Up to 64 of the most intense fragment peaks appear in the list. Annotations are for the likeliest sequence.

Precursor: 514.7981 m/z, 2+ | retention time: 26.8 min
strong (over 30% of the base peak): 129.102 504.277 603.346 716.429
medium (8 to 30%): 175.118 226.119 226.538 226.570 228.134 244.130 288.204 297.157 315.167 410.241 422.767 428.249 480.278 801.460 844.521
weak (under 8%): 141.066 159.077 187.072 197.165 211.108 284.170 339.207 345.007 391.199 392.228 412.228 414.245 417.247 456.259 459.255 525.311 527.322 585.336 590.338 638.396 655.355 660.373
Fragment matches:
| m/z | ion |
|---|---|
| 284.17 | y2 +HK |
| 412.23 | y4 +GA |
| 525.31 | y5 +I |
| 638.40 | y6 +L |
| 801.46 | y7 +Y |
| 228.13 | b2 +VQ |
| 391.20 | b3 +Y |
| 504.28 | b4 +L |
| 129.10 | y1-H2O |
| 211.11 | b2-NH3 |
Candidate: VQYLIGAHK
Reliability: firm
Precursor error: +0.2 ppm
Backbone bonds with an ion: 5 of 8
From protein: 3-oxoacyl-(Acyl-carrier-protein) synthase III (Ferpe_0636, H9UB72)
Location: 96-104
Taxon: Fervidobacterium pennivorans
Precursor neutral mass: 1027.582 Da
Order not fixed by the main ion series: V1-Q2, G6-A7, H8-K9

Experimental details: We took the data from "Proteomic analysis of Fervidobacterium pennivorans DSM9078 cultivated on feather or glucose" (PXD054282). Derived from Fervidobacterium pennivorans DSM 9078. The sample: strain: DSM 9078; genome: CP003260. The peptides come from proteins digested with trypsin. Recorded on Orbitrap Exploris 480.